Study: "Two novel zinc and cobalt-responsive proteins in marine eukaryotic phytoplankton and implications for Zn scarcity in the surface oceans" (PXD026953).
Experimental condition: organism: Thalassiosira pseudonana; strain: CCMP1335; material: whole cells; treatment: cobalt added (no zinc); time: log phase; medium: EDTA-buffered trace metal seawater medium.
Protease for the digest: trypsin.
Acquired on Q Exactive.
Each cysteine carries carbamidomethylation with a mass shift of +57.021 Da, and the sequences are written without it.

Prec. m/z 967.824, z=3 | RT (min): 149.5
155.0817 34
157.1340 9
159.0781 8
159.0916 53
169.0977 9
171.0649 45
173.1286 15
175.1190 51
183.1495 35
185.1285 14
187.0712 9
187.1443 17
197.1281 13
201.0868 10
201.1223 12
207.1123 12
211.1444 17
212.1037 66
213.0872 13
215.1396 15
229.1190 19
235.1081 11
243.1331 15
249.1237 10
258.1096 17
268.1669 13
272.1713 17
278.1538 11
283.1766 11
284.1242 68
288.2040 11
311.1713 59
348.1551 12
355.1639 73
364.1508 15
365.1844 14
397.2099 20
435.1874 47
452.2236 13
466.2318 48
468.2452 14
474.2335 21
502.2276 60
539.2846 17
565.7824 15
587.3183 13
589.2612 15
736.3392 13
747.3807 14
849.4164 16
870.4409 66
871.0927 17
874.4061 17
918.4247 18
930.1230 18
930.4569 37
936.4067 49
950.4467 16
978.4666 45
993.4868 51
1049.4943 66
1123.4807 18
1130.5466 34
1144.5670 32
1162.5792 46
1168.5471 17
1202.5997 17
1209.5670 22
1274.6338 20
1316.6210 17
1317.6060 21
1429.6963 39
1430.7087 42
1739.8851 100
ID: IPGEAFSFEAIPNVLDAHDALLDTSMK
Confidence: highly likely, 90%
PTMs: none; Monoisotopic mass: 2900.4266 Da; Matched intensity: 59%; Backbone bonds with an ion: 16 of 26; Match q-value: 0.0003; Protein: Photosystem I light harvesting protein (lhcA, B8LE61); Order not fixed by the main ion series: F6-F8, P12-V14, D16-A17, D19-D23, M26-K27
Labelled peaks: 183.1495 (a(2)), 211.1444 (b(2)), 258.1096 (int GEA), 268.1669 (b(3)), 278.1538 (y(2)), 284.1242 (int PGE), 311.1713 (int PNV), 348.1551 (y(3)-NH3), 355.1639 (int PGEA), 364.1508 (int SFE), 365.1844 (y(3)), 397.2099 (b(4)), 435.1874 (int EAFS), 466.2318 (y(4)), 468.2452 (b(5)), 502.2276 (int PGEAF), 539.2846 (int PNVLD), 565.7824 (y(10)^2), 589.2612 (int PGEAFS), 849.4164 (b(8)), 870.4409 (y(16)^2), 930.1230 (y(26)^3), 930.4569 (y(26)^3+i), 978.4666 (b(9)), 993.4868 (y(9)), 1049.4943 (b(10)), 1130.5466 (y(10)), 1144.5670 (b(11)-H2O), 1162.5792 (b(11)), 1316.6210 (y(12)), 1429.6963 (y(13)), 1430.7087 (y(13)+i), 1739.8851 (y(16))